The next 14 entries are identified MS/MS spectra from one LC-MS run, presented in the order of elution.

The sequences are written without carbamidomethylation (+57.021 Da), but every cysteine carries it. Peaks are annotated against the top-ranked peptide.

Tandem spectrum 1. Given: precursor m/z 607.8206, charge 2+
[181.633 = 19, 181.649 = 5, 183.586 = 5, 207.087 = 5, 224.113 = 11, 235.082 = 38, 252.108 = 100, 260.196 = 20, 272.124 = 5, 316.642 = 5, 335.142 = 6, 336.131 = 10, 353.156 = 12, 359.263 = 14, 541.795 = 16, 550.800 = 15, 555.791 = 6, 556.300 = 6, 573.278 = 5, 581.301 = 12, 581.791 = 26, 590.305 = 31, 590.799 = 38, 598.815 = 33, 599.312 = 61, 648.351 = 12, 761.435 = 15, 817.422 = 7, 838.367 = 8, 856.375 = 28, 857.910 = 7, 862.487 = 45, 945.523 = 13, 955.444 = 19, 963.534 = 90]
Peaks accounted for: 260.20: y2 +LK | 359.26: y3 +V | 648.35: y6 +SSD | 761.44: y7 +L | 862.49: y8 +T | 963.53: y9 +T | 550.80: y10 2+ +H | 252.11: b2 +NH | 353.16: b3 +T | 856.38: b8 | 955.44: b9 +V | 945.52: y9-H2O | 541.80: y10-H2O 2+ | 235.08: b2-NH3 | 335.14: b3-H2O | 336.13: b3-NH3 | 838.37: b8-H2O | 224.11: a2 | 598.82: p-H2O 2+ | 599.31: p-NH3 2+
Peptide call: NHTTLSSDVLK
Certainty: 99%
Mods: none; Precursor error: -3.0 ppm; Explained intensity: 76%; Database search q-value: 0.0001; Taxon: Saccharomyces cerevisiae; Residues whose order the peaks leave open: S6-D8, L10-K11

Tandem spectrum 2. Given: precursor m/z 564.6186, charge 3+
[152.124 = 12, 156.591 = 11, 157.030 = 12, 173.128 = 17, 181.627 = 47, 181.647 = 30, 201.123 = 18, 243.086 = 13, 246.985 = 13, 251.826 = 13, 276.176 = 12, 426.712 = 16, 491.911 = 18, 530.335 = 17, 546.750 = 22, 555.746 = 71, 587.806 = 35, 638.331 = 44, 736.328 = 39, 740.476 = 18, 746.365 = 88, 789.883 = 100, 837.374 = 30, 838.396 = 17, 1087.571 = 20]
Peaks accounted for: 1087.57: y10 | 587.81: y11 2+ +S | 638.33: y12 2+ +T | 746.37: y14 2+ +SE | 789.88: y15 2+ +S | 201.12: b2 +IS | 173.13: a2
Peptide call: ISSETSGGEAKDEIIR
Certainty: 90%
Mods: none; Precursor error: -2.0 ppm; Explained intensity: 44%; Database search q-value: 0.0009; Taxon: Saccharomyces cerevisiae; Residues whose order the peaks leave open: S3-E4, G7-R16

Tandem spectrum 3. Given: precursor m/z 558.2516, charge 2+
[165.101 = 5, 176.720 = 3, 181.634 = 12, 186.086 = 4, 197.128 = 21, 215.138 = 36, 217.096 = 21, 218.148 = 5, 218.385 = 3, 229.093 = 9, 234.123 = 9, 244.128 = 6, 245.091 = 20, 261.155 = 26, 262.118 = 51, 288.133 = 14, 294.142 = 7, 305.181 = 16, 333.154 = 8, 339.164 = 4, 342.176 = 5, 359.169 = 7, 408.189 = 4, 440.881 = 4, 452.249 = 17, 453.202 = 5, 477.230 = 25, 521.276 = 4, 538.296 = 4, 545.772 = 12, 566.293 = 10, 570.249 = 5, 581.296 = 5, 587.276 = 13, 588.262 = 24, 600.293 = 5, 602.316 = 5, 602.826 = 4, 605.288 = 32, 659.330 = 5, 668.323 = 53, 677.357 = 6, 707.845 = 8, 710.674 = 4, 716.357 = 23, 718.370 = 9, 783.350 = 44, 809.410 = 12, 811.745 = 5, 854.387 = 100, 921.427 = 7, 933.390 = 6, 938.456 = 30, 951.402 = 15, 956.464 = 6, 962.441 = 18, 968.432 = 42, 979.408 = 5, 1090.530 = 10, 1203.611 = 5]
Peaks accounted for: 218.15: y2 +AK | 305.18: y3 +S | 452.25: y4 +F | 581.30: y5 +E | 668.32: y6 +S | 783.35: y7 +D | 854.39: y8 +A | 968.43: y9 +N | 262.12: b2 +FN | 333.15: b3 +A | 245.09: b2-NH3 | 234.12: a2 | 186.09: internal-NA
Peptide call: FNADSEFSAK
Certainty: 99%
Mods: none; Precursor error: -4.0 ppm; Explained intensity: 42%; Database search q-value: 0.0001; Taxon: Saccharomyces cerevisiae; Residues whose order the peaks leave open: A9-K10
Looks chimeric with: EINNLKDEIQSENK (3+), giving 261.16: y2 | 477.23: y4 | 605.29: y5 | 718.37: y6 | 956.46: b8 | 962.44: y8 | 1090.53: y9 | 1203.61: y10

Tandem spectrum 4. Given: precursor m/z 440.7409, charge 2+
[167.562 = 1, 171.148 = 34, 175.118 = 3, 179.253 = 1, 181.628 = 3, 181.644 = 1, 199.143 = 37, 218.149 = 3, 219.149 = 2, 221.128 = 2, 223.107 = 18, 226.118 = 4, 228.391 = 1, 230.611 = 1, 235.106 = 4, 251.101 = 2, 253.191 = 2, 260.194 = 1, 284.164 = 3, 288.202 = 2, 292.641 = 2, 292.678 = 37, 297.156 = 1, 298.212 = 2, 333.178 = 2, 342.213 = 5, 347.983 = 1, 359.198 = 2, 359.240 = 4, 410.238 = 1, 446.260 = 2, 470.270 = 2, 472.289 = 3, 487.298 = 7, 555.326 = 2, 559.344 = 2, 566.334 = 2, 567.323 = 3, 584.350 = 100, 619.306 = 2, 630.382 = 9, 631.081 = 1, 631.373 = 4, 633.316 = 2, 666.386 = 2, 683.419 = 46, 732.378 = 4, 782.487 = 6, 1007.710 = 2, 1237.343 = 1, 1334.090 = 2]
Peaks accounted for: 218.15: y2 +AK | 333.18: y3 +D | 446.26: y4 +L | 559.34: y5 +L | 630.38: y6 +A | 251.10: b2 +SY | 223.11: a2
Peptide call: SYALLDAK
Certainty: 90%
Mods: none; Precursor error: -3.3 ppm; Explained intensity: 10%; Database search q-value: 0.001; Taxon: Saccharomyces cerevisiae; Residues whose order the peaks leave open: S1-Y2, A7-K8

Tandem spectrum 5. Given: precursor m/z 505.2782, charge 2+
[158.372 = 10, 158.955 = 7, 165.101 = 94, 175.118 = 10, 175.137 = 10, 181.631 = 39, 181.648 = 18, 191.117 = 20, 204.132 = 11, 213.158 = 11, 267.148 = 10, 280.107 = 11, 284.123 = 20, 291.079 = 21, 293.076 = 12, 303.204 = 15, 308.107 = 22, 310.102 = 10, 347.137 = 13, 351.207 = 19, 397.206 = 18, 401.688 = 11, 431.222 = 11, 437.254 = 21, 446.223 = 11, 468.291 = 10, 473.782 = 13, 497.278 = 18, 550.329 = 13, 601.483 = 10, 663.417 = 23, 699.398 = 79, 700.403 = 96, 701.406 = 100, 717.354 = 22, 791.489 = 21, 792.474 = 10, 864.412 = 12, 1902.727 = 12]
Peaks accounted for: 175.12: y1 +R | 437.25: y3 +YV | 550.33: y4 +I | 663.42: y5 +L | 791.49: y6 +Q | 347.14: b3 +M[Oxidation]AQ
Peptide call: M[Oxidation]AQLIYVR
Certainty: 90%
Mods: oxidation on M1; Precursor error: -0.8 ppm; Explained intensity: 11%; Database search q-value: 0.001; Residues whose order the peaks leave open: M1-A2, Y6-V7

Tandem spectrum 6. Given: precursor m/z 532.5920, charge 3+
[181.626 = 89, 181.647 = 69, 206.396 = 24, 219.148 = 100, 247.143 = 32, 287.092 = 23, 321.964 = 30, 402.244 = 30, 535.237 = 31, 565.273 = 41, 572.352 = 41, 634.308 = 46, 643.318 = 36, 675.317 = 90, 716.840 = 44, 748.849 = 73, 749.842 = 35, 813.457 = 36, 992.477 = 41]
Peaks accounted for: 402.24: y3 +NLR | 572.35: y5 +GL | 992.48: y9 | 565.27: y10 2+ +H | 675.32: y12 2+ +YG | 748.85: y13 2+ +F | 247.14: b2 +VF | 813.46: y8-CH4SO | 643.32: y12-CH4SO 2+ | 219.15: a2
Peptide call: VFYGHDASM[Oxidation]GLNLR
Certainty: 90%
Mods: oxidation on M9; Precursor error: -1.3 ppm; Explained intensity: 57%; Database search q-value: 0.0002; Taxon: Saccharomyces cerevisiae; Residues whose order the peaks leave open: Y3-G4, D6-M9, G10-L11, N12-R14

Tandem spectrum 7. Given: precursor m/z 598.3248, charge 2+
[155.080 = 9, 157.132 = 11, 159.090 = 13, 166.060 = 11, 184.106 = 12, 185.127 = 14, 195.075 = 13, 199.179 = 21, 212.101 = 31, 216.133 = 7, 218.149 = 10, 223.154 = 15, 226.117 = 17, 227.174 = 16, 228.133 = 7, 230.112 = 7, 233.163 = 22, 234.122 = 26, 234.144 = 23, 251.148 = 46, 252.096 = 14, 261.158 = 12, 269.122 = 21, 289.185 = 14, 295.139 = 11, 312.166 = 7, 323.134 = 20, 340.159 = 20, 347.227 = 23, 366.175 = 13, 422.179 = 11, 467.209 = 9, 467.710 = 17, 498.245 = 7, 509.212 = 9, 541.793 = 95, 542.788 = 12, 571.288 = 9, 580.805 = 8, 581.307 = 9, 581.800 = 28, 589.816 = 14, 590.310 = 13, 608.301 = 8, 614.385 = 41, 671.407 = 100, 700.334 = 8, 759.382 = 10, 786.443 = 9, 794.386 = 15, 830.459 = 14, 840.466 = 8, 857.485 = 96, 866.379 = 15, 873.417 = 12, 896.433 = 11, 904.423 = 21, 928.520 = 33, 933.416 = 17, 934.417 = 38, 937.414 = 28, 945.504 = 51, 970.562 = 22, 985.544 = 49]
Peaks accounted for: 218.15: y2 +AK | 289.19: y3 +A | 945.50: y8 | 251.15: b2 +LH | 366.18: b3 +D | 608.30: b5 +LE | 794.39: b6 +W | 223.15: a2 | 589.82: p-NH3 2+ | 159.09: imm. W
Peptide call: LHDLEWIAAK
Certainty: 99%
Mods: none; Precursor error: -3.9 ppm; Explained intensity: 15%; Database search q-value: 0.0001; Taxon: Saccharomyces cerevisiae; Residues whose order the peaks leave open: L1-H2, L4-E5, A9-K10
Looks chimeric with: NPGAWGPGIISK (2+), giving 212.10: b2 | 234.14: y2 | 269.12: b3 | 340.16: b4 | 347.23: y3 | 614.39: y6 | 671.41: y7 | 857.49: y8 | 928.52: y9 | 985.54: y10

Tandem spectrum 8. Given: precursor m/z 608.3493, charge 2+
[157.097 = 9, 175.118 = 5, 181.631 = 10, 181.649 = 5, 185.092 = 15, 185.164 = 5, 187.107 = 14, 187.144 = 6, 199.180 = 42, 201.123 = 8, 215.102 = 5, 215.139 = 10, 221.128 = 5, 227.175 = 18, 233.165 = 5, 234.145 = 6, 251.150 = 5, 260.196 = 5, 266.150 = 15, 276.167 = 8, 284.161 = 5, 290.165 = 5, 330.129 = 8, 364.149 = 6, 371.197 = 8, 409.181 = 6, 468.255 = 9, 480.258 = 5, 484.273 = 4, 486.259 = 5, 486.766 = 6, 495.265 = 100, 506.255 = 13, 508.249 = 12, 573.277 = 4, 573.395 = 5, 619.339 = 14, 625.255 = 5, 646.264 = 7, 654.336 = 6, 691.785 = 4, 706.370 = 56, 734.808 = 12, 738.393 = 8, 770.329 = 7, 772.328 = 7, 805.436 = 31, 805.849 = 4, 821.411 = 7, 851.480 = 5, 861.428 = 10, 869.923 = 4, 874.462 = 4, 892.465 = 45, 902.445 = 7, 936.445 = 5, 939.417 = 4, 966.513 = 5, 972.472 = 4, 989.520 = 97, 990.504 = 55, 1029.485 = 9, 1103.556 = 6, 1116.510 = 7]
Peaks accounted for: 175.12: y1 +R | 276.17: y2 +T | 506.26: y4 +TE | 619.34: y5 +L | 706.37: y6 +S | 805.44: y7 +V | 892.47: y8 +S | 989.52: y9 +P | 495.27: y9 2+ | 227.18: b2 +IL | 874.46: y8-H2O | 486.26: y9-H2O 2+ | 199.18: a2 | 157.10: internal-PS-CO | 185.09: internal-PS | 187.11: internal-SV | 187.14: internal-LT-CO | 201.12: internal-SL | 215.14: internal-LT | 266.15: internal-PSV-H2O | 284.16: internal-PSV | 484.27: internal-PSVSL
Peptide call: ILPSVSLTETR
Certainty: 99%
Mods: none; Precursor error: -2.5 ppm; Explained intensity: 62%; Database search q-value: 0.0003; Taxon: Saccharomyces cerevisiae; Residues whose order the peaks leave open: T8-E9

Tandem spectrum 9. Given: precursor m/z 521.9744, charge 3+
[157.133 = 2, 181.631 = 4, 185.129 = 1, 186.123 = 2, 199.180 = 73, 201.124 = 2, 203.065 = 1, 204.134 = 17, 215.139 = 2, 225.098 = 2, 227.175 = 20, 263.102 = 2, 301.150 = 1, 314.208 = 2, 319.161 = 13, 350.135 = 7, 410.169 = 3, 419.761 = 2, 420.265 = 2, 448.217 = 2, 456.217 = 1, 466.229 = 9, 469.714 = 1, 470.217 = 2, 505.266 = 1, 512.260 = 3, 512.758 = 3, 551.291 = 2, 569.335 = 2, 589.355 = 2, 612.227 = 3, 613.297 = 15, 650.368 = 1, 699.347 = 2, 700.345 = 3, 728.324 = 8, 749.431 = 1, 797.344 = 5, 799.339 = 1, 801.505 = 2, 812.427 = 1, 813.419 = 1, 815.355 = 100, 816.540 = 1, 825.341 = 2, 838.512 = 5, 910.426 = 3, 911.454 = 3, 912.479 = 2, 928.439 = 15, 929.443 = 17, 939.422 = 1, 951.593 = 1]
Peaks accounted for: 838.51: y7 | 419.76: y7 2+ | 951.59: y8 +L | 569.34: y10 2+ +GE | 185.13: b2 +LA | 157.13: a2
Peptide call: LAEIGELPPLRLDK
Certainty: 90%
Mods: none; Precursor error: -1.2 ppm; Explained intensity: 3%; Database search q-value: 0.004; Taxon: Saccharomyces cerevisiae; Residues whose order the peaks leave open: L1-A2, E3-I4, G5-E6, P8-K14

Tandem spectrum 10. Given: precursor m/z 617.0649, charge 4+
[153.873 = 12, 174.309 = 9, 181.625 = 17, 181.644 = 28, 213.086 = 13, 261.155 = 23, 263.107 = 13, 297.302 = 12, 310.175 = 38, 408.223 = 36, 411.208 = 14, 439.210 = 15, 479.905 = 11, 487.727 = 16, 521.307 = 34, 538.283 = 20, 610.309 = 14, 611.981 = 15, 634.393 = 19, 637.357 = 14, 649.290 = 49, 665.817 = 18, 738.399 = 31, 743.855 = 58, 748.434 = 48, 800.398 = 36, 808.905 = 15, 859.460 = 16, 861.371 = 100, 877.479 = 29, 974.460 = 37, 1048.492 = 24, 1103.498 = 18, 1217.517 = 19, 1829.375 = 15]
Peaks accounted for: 310.18: y2 +YK | 538.28: y4 +LD | 637.36: y5 +V | 738.40: y6 +T | 439.21: b4 | 743.86: b13 2+ | 800.40: b14 2+ +L | 610.31: b16 3+ +QT
Peptide call: GPHFPEPLRNPEDLQTVLDYK
Certainty: 90%
Mods: none; Precursor error: -3.3 ppm; Explained intensity: 25%; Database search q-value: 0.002; Taxon: Saccharomyces cerevisiae; Residues whose order the peaks leave open: G1-F4, P5-D13, L18-D19, Y20-K21

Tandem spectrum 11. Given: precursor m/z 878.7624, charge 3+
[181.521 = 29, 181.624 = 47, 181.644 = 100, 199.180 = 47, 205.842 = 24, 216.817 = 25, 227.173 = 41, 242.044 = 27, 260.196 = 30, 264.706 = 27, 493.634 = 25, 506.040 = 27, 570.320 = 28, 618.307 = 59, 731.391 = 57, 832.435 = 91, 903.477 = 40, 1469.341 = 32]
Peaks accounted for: 260.20: y2 +LK | 618.31: y5 +DEN | 731.39: y6 +I | 832.44: y7 +T | 903.48: y8 +A | 227.17: b2 +LL | 199.18: a2
Peptide call: LLISDVSGVVEM[Oxidation]NDENATIDENLK
Certainty: 90%
Mods: oxidation on M12; Precursor error: -3.3 ppm; Explained intensity: 48%; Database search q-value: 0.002; Taxon: Saccharomyces cerevisiae; Residues whose order the peaks leave open: I3-N16, D20-N22, L23-K24

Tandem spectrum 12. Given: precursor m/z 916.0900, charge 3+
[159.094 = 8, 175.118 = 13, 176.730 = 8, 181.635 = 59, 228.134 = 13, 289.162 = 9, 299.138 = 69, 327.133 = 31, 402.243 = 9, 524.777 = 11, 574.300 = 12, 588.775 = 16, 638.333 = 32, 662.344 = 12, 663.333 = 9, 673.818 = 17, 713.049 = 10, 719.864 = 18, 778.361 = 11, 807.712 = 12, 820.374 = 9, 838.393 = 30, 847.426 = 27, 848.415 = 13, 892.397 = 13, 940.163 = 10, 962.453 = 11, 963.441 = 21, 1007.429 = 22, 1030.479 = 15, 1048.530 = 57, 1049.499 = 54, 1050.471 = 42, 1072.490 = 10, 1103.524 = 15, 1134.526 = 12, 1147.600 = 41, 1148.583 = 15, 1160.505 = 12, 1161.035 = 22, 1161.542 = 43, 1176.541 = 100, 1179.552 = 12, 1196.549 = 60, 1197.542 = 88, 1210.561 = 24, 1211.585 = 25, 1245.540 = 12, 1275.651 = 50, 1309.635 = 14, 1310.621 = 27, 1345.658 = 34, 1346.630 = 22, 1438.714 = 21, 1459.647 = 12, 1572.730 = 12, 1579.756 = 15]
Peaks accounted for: 175.12: y1 +R | 662.34: y5 | 892.40: y7 +DD | 1007.43: y8 +D | 1345.66: y11 +PLK | 1579.76: y13 +AY | 1103.52: y18 2+ | 1161.04: y19 2+ +D | 1210.56: y20 2+ +V | 327.13: b2 +YY | 299.14: a2 | 159.09: imm. W | 1161.54: y19 2+ M+1
Peptide call: YYVDFDNHIAYPLKDDDLMGWR
Certainty: 90%
Mods: none; Precursor error: -1.9 ppm; Explained intensity: 23%; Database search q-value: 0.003; Taxon: Saccharomyces cerevisiae; Residues whose order the peaks leave open: F5-I9, A10-Y11, P12-K14, L18-W21
Looks chimeric with: IIEEHDTPLVQYIFSDSQTEINR (3+), giving 289.16: y2 | 402.24: y3 | 838.39: b7 | 847.43: y7 | 962.45: y8 | 1048.53: b9 | 1147.60: b10 | 1196.55: y10 | 1275.65: b11 | 1309.64: y11 | 1438.71: b12

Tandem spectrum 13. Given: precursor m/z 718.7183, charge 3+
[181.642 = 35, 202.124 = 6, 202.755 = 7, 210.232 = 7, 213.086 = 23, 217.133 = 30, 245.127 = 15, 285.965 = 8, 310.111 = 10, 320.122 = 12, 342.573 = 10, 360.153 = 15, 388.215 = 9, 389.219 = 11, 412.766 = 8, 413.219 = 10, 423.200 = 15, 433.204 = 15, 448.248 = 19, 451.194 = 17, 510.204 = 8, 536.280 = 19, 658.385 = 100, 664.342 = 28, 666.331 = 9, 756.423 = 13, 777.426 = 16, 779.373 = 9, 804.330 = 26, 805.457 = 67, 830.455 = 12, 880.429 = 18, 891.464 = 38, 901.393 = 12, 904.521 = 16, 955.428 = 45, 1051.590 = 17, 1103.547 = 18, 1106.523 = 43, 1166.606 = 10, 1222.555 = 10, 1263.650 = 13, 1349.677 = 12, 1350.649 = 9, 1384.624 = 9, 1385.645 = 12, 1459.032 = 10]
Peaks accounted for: 448.25: y4 | 658.39: y6 +PI | 805.46: y7 +F | 904.52: y8 +V | 1051.59: y9 +F | 1166.61: y10 +D | 1263.65: y11 +P | 310.11: b3 +DGH | 423.20: b4 +L | 536.28: b5 +I | 664.34: b6 +Q | 777.43: b7 +L | 389.22: b7 2+ | 891.46: b8 +N | 1103.55: b10 +PD | 1349.68: b12 +FV | 245.13: y2-NH3 | 666.33: b12-H2O 2+ | 213.09: internal-PD | 360.15: internal-PDF
Peptide call: DGHLIQLNPDFVFPIVSSR
Certainty: 90%
Mods: none; Precursor error: +2.8 ppm; Explained intensity: 53%; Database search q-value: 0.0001; Taxon: Saccharomyces cerevisiae; Residues whose order the peaks leave open: D1-H3, P14-I15, V16-R19

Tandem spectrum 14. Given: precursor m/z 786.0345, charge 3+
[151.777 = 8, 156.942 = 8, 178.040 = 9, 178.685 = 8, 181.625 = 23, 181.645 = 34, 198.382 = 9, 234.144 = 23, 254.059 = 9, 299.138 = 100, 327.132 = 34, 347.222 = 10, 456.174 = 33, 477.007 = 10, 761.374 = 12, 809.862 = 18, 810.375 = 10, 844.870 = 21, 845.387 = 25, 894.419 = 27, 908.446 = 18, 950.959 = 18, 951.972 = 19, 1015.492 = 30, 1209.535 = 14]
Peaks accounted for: 234.14: y2 +SK | 761.37: y7 | 908.45: y8 +F | 894.42: y15 2+ | 950.96: y16 2+ +I | 1015.49: y17 2+ +E | 327.13: b2 +YY | 456.17: b3 +E | 299.14: a2
Peptide call: YYEIVAFFDHYFNGDQISK
Certainty: 90%
Mods: none; Precursor error: -1.3 ppm; Explained intensity: 56%; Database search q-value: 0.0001; Taxon: Saccharomyces cerevisiae; Residues whose order the peaks leave open: V5-Y11, N13-I17, S18-K19

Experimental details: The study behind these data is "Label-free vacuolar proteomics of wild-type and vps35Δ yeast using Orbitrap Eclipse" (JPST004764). Sample organism: Saccharomyces cerevisiae. The study asks which proteins, especially retromer cargoes, accumulate in the vacuole when the retromer subunit Vps35 is missing. Vacuoles were isolated from wild-type and vps35 deletion budding yeast grown to stationary phase and compared by label-free proteomics. Cleaved with trypsin. Tandem mass spectra were obtained on Orbitrap Eclipse by means of HCD fragmentation.